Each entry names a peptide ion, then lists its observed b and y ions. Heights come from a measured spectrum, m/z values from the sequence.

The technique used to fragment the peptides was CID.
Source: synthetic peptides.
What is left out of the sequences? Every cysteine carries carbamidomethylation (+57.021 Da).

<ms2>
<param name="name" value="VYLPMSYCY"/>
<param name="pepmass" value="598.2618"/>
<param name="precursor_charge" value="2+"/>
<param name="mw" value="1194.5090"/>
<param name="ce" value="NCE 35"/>
<mz_values>182.081 263.139 342.112 376.223 473.276 505.175 592.207 604.316 691.348 723.248 820.300 854.412 933.384 1014.442 1096.448</mz_values>
<intensity_values>14 32 37 49 4 43 1 18 39 4 100 21 3 48 1</intensity_values>
<assignment>"y(1)" "b(2)" "y(2)" "b(3)" "b(4)" "y(3)" "y(4)" "b(5)" "b(6)" "y(5)" "y(6)" "b(7)" "y(7)" "b(8)" "y(8)"</assignment>
</ms2>

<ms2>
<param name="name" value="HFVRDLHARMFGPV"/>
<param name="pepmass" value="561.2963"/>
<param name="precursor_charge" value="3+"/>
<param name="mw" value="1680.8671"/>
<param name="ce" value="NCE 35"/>
<mz_values>215.139 272.160 285.135 328.169 384.203 384.711 389.207 419.229 453.241 457.737 488.759 514.279 540.304 550.269 566.810 571.792 632.330 655.331 699.377 705.864 706.370 734.375 768.415 772.911 777.408 782.901 905.474 914.466 1027.551 1142.578</mz_values>
<intensity_values>9 12 9 6 2 6 4 3 29 18 60 45 27 5 1 1 9 37 52 23 23 89 4 100 23 8 9 2 3 1</intensity_values>
<assignment>"y(2)" "y(3)" "b(2)" "b(5)^2" "b(3)" "b(6)^2" "y(7)^2" "y(4)" "b(7)^2" "y(8)^2" "b(8)^2" "y(9)^2" "b(4)" "y(5)" "b(9)^2" "y(10)^2" "b(10)^2" "b(5)" "y(12)^2" "b(11)^2" "y(6)" "b(12)^2" "b(6)" "y(13)^2" "y(7)" "b(13)^2" "b(7)" "y(8)" "y(9)" "y(10)"</assignment>
</ms2>

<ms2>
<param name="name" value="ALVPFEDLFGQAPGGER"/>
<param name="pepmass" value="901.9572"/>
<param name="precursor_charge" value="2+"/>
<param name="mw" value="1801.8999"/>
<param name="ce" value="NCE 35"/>
<mz_values>284.197 304.162 361.183 381.250 386.191 418.204 515.257 516.267 528.318 586.294 638.302 657.361 711.836 714.353 760.362 771.374 772.388 809.897 866.439 885.472 918.443 1031.527 1032.540 1089.562 1146.554 1217.620 1275.596 1288.657 1385.710 1422.665 1442.731 1499.753 1519.718 1618.786 1628.796</mz_values>
<intensity_values>1 1 1 1 1 1 36 7 1 17 1 1 1 3 100 16 5 12 1 4 8 3 8 2 4 11 2 24 1 1 1 1 9 1 1</intensity_values>
<assignment>"b(3)" "y(2)" "y(3)" "b(4)" "y(8)^2" "y(4)" "y(5)" "y(10)^2" "b(5)" "y(6)" "y(12)^2" "b(6)" "y(13)^2" "y(7)" "y(14)^2" "y(8)" "b(7)" "y(15)^2" "y(16)^2" "b(8)" "y(9)" "y(10)" "b(9)" "b(10)" "y(11)" "b(11)" "y(12)" "b(12)" "b(13)" "y(13)" "b(14)" "b(15)" "y(14)" "y(15)" "b(16)"</assignment>
</ms2>

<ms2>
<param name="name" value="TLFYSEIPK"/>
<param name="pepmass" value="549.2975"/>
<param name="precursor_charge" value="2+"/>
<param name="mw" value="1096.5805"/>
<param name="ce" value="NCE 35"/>
<mz_values>215.139 244.166 287.166 357.250 362.207 442.232 486.292 498.774 525.271 573.324 612.303 736.388 741.345 854.429 883.456 951.482 996.540</mz_values>
<intensity_values>27 9 1 2 9 16 2 2 4 11 1 27 2 9 100 1 1</intensity_values>
<assignment>"b(2)" "y(2)" "y(5)^2" "y(3)" "b(3)" "y(7)^2" "y(4)" "y(8)^2" "b(4)" "y(5)" "b(5)" "y(6)" "b(6)" "b(7)" "y(7)" "b(8)" "y(8)"</assignment>
</ms2>

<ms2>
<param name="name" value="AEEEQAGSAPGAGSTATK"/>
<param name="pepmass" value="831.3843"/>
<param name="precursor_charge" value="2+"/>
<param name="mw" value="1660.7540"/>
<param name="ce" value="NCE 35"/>
<mz_values>248.160 319.198 330.130 395.209 420.245 459.172 507.277 538.273 564.299 587.231 602.302 635.336 658.268 666.823 692.357 715.289 731.344 789.410 802.321 860.447 873.358 947.479 970.411 1004.501 1027.433 1075.538 1098.470 1155.491 1203.596 1242.523 1332.639 1343.571 1414.608 1461.682 1515.656</mz_values>
<intensity_values>1 1 1 1 1 2 1 1 10 6 1 1 14 1 2 5 4 100 14 25 34 10 1 31 1 15 5 1 4 1 1 1 3 1 3</intensity_values>
<assignment>"y(2)" "y(3)" "b(3)" "y(9)^2" "y(4)" "b(4)" "y(5)" "y(13)^2" "y(6)" "b(5)" "y(14)^2" "y(7)" "b(6)" "y(15)^2" "y(8)" "b(7)" "y(16)^2" "y(9)" "b(8)" "y(10)" "b(9)" "y(11)" "b(10)" "y(12)" "b(11)" "y(13)" "b(12)" "b(13)" "y(14)" "b(14)" "y(15)" "b(15)" "b(16)" "y(16)" "b(17)"</assignment>
</ms2>

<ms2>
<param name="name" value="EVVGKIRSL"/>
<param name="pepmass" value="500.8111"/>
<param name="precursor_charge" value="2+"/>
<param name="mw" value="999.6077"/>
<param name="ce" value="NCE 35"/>
<mz_values>219.134 229.118 257.155 308.711 328.187 337.221 375.235 385.208 386.756 391.748 435.264 436.290 488.319 513.303 616.414 626.387 673.436 772.504 782.488 869.520 871.572</mz_values>
<intensity_values>2 15 1 5 6 27 19 2 100 7 29 20 41 2 13 3 77 33 1 1 1</intensity_values>
<assignment>"y(2)" "b(2)" "b(5)^2" "y(5)^2" "b(3)" "y(6)^2" "y(3)" "b(4)" "y(7)^2" "b(7)^2" "b(8)^2" "y(8)^2" "y(4)" "b(5)" "y(5)" "b(6)" "y(6)" "y(7)" "b(7)" "b(8)" "y(8)"</assignment>
</ms2>

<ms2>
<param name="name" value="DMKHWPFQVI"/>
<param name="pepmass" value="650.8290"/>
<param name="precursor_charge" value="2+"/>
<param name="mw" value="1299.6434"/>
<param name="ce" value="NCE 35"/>
<mz_values>231.170 247.075 349.658 359.229 375.170 398.184 506.297 512.229 527.795 535.747 585.282 593.315 603.350 698.308 789.429 795.361 926.488 942.429 1054.583 1070.488 1169.556</mz_values>
<intensity_values>4 2 1 1 2 1 2 4 15 20 100 30 31 37 13 4 6 5 3 6 1</intensity_values>
<assignment>"y(2)" "b(2)" "b(5)^2" "y(3)" "b(3)" "b(6)^2" "y(4)" "b(4)" "y(8)^2" "b(8)^2" "b(9)^2" "y(9)^2" "y(5)" "b(5)" "y(6)" "b(6)" "y(7)" "b(7)" "y(8)" "b(8)" "b(9)"</assignment>
</ms2>

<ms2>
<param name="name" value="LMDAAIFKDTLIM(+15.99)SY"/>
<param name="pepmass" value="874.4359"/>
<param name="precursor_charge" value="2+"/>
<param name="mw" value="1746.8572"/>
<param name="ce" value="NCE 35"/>
<mz_values>269.113 360.159 416.149 431.196 502.233 503.257 529.233 553.781 567.281 610.323 615.317 642.317 659.342 666.865 694.860 740.383 743.364 752.374 762.385 783.899 817.894 858.391 890.480 986.486 1005.507 1106.555 1133.555 1219.639 1246.639 1317.676 1332.723 1388.713 1479.759 1503.740 1566.791</mz_values>
<intensity_values>3 3 31 2 12 2 17 1 2 3 20 9 1 7 1 34 6 5 19 24 1 4 4 25 7 20 63 46 21 8 100 4 10 4 1</intensity_values>
<assignment>"y(2)" "b(3)" "y(3)" "b(4)" "b(5)" "b(9)^2" "y(4)" "b(10)^2" "y(9)^2" "b(11)^2" "b(6)" "y(5)" "y(11)^2" "b(12)^2" "y(12)^2" "b(13)^2" "y(6)" "y(13)^2" "b(7)" "b(14)^2" "y(14)^2" "y(7)" "b(8)" "y(8)" "b(9)" "b(10)" "y(9)" "b(11)" "y(10)" "y(11)" "b(12)" "y(12)" "b(13)" "y(13)" "b(14)"</assignment>
</ms2>

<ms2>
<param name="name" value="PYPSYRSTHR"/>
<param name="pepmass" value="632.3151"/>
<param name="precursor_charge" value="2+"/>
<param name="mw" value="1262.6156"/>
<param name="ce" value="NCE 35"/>
<mz_values>261.123 312.178 358.176 382.690 413.226 426.206 445.208 476.730 500.258 502.257 545.259 583.789 608.271 764.373 819.422 851.405 906.454 952.452 1003.507 1089.511 1166.570</mz_values>
<intensity_values>28 8 2 1 10 1 6 3 24 100 8 83 31 12 11 3 4 4 14 88 3</intensity_values>
<assignment>"b(2)" "y(2)" "b(3)" "b(6)^2" "y(3)" "b(7)^2" "b(4)" "b(8)^2" "y(4)" "y(8)^2" "b(9)^2" "y(9)^2" "b(5)" "b(6)" "y(6)" "b(7)" "y(7)" "b(8)" "y(8)" "b(9)" "y(9)"</assignment>
</ms2>

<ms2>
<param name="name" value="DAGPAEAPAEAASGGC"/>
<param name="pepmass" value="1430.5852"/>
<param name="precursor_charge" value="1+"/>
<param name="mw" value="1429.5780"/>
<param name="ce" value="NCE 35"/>
<mz_values>412.183 451.161 522.198 541.225 612.262 651.240 709.315 722.277 780.352 819.330 890.367 909.395 980.432 1019.410 1051.469 1090.447 1138.501 1187.500 1195.523 1244.521 1252.544 1315.558</mz_values>
<intensity_values>1 1 2 1 4 2 2 1 5 100 31 15 18 6 23 1 19 22 13 51 19 3</intensity_values>
<assignment>"b(5)" "y(5)" "y(6)" "b(6)" "b(7)" "y(7)" "b(8)" "y(8)" "b(9)" "y(9)" "y(10)" "b(10)" "b(11)" "y(11)" "b(12)" "y(12)" "b(13)" "y(13)" "b(14)" "y(14)" "b(15)" "y(15)"</assignment>
</ms2>

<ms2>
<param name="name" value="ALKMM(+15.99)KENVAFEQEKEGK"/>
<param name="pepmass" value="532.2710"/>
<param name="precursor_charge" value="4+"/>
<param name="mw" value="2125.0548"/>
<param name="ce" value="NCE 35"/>
<mz_values>157.115 167.092 185.128 197.443 204.134 222.636 231.140 240.129 240.470 283.143 295.661 296.153 313.223 321.498 333.177 354.521 359.690 360.201 388.868 424.722 427.223 444.264 461.272 497.746 512.923 531.278 533.264 561.607 566.796 582.798 590.314 591.299 598.636 605.287 639.820 640.331 641.650 685.680 704.341 704.852 718.373 719.394 768.389 768.881 833.402 841.906 847.416 848.437 897.450 907.427 962.480 971.474 990.482 994.484 1028.016 1061.548 1065.521 1132.585 1164.589 1278.632 1279.654 1408.696</mz_values>
<intensity_values>8 1 7 1 31 3 3 6 6 1 2 1 4 1 8 1 5 5 3 17 3 11 22 29 13 1 5 15 12 29 24 18 3 2 22 49 100 25 37 37 15 18 19 19 23 11 13 8 10 10 2 1 1 10 1 2 5 1 1 1 1 1</intensity_values>
<assignment>"b(3)^2" "y(3)^2" "b(2)" "y(5)^3" "y(2)" "b(4)^2" "y(4)^2" "y(6)^3" "b(6)^3" "y(7)^3" "y(5)^2" "b(5)^2" "b(3)" "b(8)^3" "y(3)" "b(9)^3" "y(6)^2" "b(6)^2" "y(10)^3" "b(7)^2" "b(11)^3" "b(4)" "y(4)" "y(8)^2" "b(13)^3" "b(9)^2" "y(9)^2" "y(14)^3" "b(10)^2" "y(10)^2" "y(5)" "b(5)" "b(15)^3" "y(15)^3" "y(11)^2" "b(11)^2" "b(16)^3" "y(17)^3" "y(12)^2" "b(12)^2" "y(6)" "b(6)" "y(13)^2" "b(13)^2" "b(14)^2" "y(14)^2" "y(7)" "b(7)" "b(15)^2" "y(15)^2" "b(8)" "y(16)^2" "b(17)^2" "y(8)" "y(17)^2" "b(9)" "y(9)" "b(10)" "y(10)" "y(11)" "b(11)" "b(12)"</assignment>
</ms2>